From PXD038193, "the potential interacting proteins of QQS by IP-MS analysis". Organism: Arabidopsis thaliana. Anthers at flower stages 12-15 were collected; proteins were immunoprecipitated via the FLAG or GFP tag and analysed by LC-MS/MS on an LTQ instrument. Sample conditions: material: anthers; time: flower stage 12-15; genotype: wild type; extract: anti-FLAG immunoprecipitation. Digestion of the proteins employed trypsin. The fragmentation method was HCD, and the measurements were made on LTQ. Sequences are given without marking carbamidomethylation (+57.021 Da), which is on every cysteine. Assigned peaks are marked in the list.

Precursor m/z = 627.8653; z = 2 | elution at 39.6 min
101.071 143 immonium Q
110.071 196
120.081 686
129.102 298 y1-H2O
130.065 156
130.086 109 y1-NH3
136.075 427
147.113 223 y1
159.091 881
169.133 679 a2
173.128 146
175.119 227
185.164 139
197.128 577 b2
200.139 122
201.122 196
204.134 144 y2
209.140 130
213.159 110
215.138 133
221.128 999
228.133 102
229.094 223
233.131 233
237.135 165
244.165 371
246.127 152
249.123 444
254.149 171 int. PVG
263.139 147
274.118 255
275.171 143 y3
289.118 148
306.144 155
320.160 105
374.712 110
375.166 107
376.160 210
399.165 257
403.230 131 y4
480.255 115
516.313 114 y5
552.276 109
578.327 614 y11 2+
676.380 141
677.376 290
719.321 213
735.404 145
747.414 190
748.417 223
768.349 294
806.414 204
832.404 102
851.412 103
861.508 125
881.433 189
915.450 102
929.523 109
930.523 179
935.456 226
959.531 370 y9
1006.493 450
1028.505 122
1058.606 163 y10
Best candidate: VPVGCLLIQAGK
Reliability: 99%
Elemental formula: C56H99N15O15S
Calculated monoisotopic mass: 1253.7166 Da
Bond coverage: 8 of 11
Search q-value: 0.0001
Observed mass: 1253.716 Da